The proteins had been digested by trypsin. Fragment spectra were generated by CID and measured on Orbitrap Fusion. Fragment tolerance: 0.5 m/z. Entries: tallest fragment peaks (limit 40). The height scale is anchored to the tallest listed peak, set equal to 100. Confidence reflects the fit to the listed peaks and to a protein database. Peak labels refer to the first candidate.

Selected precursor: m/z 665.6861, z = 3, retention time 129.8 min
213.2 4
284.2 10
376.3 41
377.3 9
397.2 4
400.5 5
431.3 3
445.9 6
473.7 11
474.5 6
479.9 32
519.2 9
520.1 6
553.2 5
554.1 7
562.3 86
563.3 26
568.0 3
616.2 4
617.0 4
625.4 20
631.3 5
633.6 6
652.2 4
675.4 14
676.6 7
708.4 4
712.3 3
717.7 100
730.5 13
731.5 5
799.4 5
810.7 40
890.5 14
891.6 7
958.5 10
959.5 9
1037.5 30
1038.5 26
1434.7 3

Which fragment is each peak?
| m/z | ion |
|---|---|
| 376.3 | y1 |
| 562.3 | y2 |
| 675.4 | y3 |
| 431.3 | y5++ |
| 958.5 | y6 |
| 479.9 | y6++ |
| 553.2 | y7++ |
| 633.6 | y8++ |
| 631.3 | b4 |
| 730.5 | b5 |
| 890.5 | b6 |
| 445.9 | b6++ |
| 1037.5 | b7 |
| 519.2 | b7++ |
| 568.0 | b8++ |
| 625.4 | b9++ |
| 717.7 | b11++ |
| 810.7 | b12++ |
| 712.3 | b5-H2O |
| 708.4 | b11-H2O++ |
| 377.3 | y1 13C |
| 563.3 | y2 13C |
| 731.5 | b5 13C |
| 891.6 | b6 13C |

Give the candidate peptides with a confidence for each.
  (+229.16)-DQGTVC(+57.02)FPDALWK(+229.16) - confident, 99%

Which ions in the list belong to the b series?
b4, b5, b6, b7, b8, b9, b11 and b12.

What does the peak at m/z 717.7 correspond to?
m/z 717.7: b11++, the first 11 residues (DQGTVCFPDAL), charge 2+.

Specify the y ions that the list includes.
y1, y2, y3, y5, y6, y7 and y8.

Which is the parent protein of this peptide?
(d)CMP kinase (PAPYR_1204, A0ABQ8USD4), residues 130 to 142.